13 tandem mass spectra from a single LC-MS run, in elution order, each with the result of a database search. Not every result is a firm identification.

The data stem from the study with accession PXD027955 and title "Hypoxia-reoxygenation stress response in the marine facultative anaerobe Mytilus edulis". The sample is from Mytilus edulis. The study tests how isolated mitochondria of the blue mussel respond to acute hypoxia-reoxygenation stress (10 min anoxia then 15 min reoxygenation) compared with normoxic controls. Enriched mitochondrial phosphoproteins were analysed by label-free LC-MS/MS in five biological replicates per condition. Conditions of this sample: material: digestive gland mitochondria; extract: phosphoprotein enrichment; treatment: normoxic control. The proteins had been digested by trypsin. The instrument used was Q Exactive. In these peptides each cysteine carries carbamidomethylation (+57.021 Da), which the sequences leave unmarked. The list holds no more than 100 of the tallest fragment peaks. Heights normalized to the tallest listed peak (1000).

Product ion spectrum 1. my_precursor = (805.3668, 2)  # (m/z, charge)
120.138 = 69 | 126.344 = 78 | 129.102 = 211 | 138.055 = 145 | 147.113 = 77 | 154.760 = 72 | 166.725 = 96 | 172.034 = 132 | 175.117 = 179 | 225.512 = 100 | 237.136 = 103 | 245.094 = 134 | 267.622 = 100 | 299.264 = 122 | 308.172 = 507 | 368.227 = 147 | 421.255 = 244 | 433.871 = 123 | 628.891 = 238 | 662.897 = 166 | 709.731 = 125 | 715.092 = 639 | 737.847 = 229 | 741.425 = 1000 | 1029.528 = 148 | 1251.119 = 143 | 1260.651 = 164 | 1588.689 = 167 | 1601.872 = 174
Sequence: no peptide assigned

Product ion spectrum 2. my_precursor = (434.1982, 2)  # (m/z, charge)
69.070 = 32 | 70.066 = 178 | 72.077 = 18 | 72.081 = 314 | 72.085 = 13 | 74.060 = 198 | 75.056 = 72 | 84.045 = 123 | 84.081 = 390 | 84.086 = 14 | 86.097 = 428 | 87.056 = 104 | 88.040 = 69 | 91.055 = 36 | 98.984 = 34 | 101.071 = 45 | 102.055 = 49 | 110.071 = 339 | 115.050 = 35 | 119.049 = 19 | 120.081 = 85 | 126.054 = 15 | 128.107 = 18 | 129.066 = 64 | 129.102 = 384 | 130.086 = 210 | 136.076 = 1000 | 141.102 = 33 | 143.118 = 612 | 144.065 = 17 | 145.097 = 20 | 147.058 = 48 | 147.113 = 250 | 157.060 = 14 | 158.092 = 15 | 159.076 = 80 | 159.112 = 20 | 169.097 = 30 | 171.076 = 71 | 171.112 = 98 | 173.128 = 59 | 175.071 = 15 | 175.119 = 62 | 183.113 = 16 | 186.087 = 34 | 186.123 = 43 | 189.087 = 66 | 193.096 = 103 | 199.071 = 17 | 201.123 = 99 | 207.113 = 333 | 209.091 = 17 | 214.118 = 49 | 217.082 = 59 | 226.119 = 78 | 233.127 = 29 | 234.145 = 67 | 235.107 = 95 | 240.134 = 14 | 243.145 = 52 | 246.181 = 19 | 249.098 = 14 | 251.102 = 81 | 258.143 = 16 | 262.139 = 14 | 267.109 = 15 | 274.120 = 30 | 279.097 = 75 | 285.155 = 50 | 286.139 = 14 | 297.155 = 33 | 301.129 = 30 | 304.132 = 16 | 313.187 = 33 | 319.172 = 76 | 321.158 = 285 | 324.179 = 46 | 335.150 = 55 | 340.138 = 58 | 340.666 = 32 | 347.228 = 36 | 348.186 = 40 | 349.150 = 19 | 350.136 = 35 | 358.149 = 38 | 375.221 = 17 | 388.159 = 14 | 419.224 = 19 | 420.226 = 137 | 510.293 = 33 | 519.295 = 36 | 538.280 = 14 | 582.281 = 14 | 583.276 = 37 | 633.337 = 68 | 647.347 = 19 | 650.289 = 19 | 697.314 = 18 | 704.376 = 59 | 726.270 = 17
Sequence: unassigned

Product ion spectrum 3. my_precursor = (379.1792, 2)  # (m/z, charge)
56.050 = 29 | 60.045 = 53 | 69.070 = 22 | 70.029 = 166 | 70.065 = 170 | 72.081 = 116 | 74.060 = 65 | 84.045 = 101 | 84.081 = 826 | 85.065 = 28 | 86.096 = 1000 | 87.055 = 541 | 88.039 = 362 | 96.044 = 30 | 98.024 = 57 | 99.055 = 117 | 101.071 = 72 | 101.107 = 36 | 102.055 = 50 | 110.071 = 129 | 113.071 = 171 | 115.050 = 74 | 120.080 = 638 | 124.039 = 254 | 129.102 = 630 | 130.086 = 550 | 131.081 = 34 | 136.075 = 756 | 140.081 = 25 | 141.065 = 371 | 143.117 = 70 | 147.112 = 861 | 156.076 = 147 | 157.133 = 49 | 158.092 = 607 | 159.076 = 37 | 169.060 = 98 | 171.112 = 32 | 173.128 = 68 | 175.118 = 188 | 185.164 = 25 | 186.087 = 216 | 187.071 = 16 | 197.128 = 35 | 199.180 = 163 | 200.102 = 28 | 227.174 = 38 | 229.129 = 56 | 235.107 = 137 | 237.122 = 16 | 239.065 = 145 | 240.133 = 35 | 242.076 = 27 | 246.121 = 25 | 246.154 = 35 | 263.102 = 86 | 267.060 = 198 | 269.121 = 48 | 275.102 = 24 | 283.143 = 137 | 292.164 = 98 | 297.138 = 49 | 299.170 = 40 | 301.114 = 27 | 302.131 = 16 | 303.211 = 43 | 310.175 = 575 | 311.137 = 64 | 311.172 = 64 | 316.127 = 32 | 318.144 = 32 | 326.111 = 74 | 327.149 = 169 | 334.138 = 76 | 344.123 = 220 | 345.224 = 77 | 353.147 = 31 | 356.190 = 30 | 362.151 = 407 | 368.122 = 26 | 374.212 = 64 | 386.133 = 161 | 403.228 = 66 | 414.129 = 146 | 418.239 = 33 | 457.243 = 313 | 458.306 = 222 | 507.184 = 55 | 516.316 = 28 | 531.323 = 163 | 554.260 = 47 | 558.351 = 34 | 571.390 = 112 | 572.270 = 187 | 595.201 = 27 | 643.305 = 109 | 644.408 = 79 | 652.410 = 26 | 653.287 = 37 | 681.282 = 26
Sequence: no confident match

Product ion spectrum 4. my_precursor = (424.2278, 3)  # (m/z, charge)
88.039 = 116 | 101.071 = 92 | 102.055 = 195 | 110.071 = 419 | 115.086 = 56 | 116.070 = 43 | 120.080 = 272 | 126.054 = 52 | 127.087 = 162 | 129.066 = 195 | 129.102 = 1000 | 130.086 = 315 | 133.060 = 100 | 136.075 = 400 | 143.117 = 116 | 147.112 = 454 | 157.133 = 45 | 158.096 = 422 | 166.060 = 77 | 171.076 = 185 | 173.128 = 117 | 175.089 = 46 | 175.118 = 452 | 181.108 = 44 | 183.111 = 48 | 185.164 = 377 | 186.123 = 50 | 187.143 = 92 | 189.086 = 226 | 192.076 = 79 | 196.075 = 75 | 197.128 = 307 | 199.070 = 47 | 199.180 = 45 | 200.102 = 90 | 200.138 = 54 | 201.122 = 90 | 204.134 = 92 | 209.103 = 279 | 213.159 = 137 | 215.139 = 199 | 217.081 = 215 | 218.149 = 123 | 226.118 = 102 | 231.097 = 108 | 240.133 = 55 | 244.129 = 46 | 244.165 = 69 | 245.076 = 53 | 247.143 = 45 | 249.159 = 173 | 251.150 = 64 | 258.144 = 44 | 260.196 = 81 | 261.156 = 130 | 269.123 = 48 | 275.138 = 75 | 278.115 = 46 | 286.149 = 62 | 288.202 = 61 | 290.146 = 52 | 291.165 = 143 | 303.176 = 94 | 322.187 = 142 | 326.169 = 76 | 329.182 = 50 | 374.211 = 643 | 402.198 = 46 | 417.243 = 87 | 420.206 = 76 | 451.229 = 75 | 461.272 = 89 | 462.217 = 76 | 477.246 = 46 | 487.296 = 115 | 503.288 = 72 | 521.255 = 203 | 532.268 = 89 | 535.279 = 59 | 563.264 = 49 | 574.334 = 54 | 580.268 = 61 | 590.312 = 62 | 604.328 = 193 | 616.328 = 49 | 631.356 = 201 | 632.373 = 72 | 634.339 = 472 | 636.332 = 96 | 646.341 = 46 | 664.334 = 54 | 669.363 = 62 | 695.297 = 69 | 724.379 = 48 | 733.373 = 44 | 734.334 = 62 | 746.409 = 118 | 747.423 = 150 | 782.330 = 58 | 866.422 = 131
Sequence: KYIFEKDEAK
Conf.: 0.85
Next best: none of these - 0.15
What each peak is: 88.039 = immonium D, 102.055 = immonium E, 120.080 = immonium F, 129.102 = y1-18, 130.086 = y1-17, 136.075 = immonium Y, 147.112 = y1, 200.138 = y2-18, 201.122 = y2-17, 218.149 = y2, 275.138 = b2-17, 329.182 = y3-18, 462.217 = y4, 590.312 = y5, 664.334 = b5-17, 866.422 = y7

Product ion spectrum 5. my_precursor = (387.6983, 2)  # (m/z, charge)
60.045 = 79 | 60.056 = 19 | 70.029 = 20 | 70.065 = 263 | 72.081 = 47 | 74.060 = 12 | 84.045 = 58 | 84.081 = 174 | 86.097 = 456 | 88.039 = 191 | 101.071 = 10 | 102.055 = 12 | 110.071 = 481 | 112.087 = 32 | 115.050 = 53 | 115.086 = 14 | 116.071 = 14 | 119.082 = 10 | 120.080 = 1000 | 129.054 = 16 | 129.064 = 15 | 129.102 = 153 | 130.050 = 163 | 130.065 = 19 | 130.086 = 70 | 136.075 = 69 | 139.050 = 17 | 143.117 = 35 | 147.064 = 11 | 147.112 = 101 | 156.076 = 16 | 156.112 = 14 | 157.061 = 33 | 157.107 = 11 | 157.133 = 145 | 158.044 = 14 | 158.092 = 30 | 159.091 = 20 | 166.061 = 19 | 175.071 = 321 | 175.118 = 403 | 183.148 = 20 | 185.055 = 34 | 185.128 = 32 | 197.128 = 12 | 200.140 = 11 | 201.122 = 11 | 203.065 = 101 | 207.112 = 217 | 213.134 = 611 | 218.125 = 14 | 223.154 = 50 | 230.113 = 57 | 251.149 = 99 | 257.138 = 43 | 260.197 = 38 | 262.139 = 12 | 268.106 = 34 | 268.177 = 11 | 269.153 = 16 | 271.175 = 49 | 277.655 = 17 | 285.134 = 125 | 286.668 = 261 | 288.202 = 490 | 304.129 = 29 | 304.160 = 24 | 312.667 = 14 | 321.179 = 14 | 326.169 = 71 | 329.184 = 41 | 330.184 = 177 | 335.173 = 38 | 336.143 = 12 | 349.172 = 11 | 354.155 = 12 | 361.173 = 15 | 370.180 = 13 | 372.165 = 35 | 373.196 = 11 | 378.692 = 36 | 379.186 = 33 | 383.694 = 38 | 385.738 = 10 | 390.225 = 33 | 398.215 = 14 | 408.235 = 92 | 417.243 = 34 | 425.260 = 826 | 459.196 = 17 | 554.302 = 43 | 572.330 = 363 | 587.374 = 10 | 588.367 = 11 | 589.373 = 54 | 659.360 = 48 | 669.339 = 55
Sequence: no confident match

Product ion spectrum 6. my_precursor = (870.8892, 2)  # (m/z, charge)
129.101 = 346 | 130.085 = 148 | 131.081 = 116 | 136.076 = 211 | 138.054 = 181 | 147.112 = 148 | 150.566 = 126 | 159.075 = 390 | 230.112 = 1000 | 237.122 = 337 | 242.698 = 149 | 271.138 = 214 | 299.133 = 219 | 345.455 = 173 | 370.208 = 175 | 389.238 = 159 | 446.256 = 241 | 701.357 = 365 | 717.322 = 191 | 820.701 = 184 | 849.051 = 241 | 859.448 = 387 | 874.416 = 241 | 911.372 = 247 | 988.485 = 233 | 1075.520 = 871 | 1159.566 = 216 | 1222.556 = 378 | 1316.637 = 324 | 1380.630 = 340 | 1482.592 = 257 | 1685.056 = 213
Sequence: no peptide assigned

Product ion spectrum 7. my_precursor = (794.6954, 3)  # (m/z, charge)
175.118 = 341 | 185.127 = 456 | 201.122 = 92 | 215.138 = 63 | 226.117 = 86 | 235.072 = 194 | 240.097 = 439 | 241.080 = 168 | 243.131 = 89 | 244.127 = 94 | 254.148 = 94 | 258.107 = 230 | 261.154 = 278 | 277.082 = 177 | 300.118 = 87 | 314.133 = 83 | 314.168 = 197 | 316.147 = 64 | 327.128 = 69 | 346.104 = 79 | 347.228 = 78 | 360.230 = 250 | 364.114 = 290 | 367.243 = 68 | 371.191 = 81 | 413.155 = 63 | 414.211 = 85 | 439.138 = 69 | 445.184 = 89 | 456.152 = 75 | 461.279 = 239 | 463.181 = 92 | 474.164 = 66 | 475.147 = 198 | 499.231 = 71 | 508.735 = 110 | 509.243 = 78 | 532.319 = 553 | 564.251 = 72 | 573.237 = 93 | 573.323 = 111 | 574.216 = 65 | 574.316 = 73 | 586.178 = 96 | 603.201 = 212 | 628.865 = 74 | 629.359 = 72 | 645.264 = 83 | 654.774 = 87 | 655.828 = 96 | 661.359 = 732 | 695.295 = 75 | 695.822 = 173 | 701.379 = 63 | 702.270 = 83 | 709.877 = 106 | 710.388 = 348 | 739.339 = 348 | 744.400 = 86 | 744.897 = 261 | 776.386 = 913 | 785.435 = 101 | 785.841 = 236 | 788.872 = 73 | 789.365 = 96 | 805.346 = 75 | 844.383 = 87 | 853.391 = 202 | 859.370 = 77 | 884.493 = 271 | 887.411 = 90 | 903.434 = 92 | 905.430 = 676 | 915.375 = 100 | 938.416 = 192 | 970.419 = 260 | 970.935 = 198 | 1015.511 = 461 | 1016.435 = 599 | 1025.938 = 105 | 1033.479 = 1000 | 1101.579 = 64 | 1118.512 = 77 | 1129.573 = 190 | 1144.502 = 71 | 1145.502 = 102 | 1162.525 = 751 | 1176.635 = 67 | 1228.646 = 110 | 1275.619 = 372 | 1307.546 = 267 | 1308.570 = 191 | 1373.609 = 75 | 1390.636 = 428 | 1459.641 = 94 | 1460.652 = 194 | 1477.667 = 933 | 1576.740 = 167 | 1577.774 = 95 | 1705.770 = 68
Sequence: none found

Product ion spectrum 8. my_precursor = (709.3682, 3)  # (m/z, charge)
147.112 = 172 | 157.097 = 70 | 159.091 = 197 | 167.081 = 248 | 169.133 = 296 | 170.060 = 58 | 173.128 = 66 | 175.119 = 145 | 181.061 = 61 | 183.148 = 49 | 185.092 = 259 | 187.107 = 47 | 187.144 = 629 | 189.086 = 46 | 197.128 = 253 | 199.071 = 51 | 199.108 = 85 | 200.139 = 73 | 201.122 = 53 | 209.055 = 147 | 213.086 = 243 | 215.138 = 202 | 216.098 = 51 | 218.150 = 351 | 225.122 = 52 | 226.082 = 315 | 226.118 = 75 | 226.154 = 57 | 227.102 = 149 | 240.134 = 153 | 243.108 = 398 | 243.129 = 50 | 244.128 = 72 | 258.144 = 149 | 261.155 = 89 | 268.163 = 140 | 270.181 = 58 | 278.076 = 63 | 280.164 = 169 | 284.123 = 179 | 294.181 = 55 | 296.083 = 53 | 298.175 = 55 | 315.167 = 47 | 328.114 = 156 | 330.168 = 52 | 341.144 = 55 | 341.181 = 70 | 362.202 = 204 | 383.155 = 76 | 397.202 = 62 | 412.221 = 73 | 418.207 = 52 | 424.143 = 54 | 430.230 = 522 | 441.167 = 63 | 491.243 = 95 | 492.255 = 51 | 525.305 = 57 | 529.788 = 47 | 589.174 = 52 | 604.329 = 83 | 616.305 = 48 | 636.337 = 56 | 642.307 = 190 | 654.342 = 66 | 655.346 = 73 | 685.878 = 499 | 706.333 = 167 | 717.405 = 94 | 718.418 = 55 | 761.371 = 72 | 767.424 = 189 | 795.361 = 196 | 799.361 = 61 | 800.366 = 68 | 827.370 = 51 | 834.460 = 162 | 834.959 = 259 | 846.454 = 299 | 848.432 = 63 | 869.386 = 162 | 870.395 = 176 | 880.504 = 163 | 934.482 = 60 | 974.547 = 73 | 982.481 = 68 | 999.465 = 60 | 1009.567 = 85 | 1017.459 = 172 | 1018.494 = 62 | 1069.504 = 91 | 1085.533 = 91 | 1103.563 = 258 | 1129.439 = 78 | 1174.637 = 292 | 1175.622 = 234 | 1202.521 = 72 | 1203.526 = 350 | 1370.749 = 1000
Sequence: unassigned

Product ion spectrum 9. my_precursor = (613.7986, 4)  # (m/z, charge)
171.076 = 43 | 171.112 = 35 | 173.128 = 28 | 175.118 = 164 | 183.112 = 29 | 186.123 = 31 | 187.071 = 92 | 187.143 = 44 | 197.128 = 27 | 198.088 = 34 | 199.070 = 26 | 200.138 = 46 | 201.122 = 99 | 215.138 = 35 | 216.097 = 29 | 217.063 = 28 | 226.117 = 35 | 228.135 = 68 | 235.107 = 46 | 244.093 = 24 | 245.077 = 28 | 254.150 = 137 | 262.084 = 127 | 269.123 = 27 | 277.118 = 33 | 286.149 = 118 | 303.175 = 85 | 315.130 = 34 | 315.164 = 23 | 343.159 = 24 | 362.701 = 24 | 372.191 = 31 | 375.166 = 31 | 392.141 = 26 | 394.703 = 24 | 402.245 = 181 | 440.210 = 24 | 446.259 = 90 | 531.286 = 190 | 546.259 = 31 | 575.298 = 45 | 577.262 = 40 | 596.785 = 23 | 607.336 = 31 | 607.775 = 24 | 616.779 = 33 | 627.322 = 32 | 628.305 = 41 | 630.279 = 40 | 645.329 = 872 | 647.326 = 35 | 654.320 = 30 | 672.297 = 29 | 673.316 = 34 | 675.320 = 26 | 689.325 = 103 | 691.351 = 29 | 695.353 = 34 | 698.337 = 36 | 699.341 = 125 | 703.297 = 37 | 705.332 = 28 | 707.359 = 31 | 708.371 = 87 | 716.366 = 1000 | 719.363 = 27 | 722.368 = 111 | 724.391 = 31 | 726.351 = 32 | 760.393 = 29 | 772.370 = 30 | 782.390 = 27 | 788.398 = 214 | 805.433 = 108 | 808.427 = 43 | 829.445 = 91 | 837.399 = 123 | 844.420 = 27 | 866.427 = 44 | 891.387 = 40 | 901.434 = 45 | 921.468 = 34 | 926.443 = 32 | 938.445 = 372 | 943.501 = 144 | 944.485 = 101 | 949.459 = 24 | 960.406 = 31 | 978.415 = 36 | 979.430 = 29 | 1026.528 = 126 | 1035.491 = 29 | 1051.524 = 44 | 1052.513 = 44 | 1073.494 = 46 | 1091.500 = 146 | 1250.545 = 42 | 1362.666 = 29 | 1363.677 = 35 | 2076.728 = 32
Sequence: GTLGEADKEFNSIM[+15.9949]NLANEVQR
Conf.: 0.99
What each peak is: 171.112 = int LG, 173.128 = int SI-28, 175.118 = y1, 183.112 = int SI-18, 187.071 = int GE, 187.143 = int TL-28, 197.128 = int TL-18, 200.138 = int NL-28, 201.122 = int SI, 215.138 = int TL, 216.097 = int NE-28, 228.135 = int NL, 244.093 = int NE, 254.150 = b3-18, 262.084 = int M[+15.9949]N, 277.118 = int EF, 286.149 = y2-17, 303.175 = y2, 315.130 = int ANE, 315.164 = int ADK, 343.159 = int NEV, 375.166 = int IM[+15.9949]N, 402.245 = y3, 440.210 = b5-18, 531.286 = y4, 616.779 = b12-17^2+, 627.322 = y5-18, 628.305 = y5-17, 645.329 = y5, 673.316 = b13-17^2+, 699.341 = y6-17, 716.366 = y6, 772.370 = b8, 829.445 = y7, 901.434 = b9, 943.501 = y8, 1026.528 = y9-64, 1073.494 = y9-17, 1362.666 = b13, 1363.677 = b13 M+1

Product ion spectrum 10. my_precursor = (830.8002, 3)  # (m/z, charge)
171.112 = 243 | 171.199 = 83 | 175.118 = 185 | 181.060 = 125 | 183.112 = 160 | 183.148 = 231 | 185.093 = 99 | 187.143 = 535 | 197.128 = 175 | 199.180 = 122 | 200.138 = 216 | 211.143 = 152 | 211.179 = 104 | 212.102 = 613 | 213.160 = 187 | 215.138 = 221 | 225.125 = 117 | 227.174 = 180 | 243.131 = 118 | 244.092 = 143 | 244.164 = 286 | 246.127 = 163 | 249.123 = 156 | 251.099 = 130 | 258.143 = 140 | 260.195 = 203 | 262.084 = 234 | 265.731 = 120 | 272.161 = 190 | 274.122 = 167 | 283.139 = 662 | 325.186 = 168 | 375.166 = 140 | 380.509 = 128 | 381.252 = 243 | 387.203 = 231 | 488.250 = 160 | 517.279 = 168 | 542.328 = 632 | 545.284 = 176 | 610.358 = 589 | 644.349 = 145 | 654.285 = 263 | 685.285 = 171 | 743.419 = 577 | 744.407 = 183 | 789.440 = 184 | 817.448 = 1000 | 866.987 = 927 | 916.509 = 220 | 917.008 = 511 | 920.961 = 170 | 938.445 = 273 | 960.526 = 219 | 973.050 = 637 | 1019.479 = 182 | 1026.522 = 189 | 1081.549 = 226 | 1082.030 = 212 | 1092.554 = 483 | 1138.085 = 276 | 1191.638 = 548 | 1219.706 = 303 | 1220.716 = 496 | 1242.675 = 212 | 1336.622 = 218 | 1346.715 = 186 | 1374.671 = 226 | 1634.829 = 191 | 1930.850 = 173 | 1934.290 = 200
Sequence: unknown

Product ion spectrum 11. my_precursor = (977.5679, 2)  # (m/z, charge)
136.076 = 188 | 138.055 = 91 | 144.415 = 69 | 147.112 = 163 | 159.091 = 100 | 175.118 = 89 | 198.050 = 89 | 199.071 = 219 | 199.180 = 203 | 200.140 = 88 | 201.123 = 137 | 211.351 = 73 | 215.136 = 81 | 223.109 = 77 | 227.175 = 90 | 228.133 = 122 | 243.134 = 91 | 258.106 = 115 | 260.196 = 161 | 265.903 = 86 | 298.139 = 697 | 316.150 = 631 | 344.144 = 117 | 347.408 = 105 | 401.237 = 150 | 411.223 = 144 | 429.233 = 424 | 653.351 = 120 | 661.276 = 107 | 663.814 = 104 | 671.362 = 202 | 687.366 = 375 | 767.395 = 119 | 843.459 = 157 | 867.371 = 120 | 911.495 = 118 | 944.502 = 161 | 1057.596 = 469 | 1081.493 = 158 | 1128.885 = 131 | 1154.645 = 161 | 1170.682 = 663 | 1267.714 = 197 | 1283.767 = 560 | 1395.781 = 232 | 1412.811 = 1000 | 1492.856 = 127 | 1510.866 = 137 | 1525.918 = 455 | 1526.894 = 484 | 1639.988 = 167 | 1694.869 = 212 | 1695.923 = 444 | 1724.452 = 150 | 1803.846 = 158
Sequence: LDTVLERISNAGLKISPK
Conf.: 0.30
Next best: none of these - 0.70
What each peak is: 147.112 = y1, 201.123 = a2, 298.139 = int DTV-18, 316.150 = int DTV, 401.237 = a4, 411.223 = b4-18, 429.233 = b4, 653.351 = b6-18, 671.362 = b6, 1283.767 = y12, 1395.781 = y13-17, 1412.811 = y13, 1492.856 = b14-18, 1510.866 = b14, 1525.918 = y14

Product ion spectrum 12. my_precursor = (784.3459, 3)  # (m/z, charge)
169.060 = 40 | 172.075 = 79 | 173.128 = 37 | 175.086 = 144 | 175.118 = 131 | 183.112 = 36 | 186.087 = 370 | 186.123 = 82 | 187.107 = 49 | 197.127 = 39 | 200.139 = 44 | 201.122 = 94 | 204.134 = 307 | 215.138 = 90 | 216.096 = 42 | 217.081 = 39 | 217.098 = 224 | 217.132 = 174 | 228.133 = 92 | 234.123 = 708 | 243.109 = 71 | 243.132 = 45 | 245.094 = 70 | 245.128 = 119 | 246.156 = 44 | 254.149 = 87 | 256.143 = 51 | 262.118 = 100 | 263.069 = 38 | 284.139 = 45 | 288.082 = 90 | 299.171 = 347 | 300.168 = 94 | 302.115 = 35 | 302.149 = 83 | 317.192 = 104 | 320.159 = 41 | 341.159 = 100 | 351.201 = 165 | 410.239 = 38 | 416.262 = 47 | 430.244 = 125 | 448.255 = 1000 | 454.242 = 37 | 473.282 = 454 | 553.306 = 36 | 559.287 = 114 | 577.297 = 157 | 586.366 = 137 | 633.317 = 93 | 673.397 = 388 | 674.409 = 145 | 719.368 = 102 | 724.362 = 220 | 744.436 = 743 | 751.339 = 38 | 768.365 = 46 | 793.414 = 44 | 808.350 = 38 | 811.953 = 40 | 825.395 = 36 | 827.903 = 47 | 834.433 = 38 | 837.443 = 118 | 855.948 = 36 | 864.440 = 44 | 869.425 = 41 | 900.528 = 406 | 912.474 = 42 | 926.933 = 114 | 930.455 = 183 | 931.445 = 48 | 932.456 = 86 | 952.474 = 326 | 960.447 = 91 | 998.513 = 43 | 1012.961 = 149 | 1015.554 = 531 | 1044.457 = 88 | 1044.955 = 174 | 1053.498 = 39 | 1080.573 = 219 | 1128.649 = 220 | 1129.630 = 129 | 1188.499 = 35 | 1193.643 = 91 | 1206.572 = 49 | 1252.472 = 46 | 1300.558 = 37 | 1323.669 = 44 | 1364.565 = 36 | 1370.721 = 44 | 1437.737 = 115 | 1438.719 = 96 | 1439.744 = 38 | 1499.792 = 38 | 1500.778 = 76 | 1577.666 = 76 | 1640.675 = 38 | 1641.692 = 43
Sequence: no confident match

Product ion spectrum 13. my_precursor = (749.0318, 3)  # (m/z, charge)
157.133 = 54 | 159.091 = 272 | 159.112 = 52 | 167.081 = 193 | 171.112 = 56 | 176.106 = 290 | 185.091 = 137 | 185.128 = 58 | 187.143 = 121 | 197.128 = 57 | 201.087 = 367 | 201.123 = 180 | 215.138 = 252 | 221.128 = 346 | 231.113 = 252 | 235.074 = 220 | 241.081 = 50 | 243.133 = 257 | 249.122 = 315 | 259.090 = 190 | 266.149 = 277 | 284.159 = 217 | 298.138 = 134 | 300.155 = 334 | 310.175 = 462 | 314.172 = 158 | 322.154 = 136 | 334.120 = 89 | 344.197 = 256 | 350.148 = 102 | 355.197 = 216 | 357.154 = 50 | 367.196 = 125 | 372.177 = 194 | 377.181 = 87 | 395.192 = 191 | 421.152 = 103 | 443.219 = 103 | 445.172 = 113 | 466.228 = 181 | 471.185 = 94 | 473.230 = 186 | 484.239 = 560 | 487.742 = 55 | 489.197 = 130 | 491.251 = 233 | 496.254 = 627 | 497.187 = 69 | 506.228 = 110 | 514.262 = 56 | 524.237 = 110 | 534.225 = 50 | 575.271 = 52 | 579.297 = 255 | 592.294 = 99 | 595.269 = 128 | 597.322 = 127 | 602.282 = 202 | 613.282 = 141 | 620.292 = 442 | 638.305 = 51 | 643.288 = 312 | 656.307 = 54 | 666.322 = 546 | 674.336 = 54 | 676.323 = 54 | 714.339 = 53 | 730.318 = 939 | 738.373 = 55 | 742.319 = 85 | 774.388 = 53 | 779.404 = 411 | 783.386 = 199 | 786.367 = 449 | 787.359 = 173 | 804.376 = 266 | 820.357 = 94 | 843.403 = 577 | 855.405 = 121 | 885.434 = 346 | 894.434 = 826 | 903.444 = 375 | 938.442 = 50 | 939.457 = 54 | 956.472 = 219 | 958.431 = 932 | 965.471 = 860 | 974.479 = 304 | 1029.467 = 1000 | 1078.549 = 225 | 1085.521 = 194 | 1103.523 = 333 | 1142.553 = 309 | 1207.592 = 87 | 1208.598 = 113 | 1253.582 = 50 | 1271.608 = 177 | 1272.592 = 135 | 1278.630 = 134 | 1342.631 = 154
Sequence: no confident match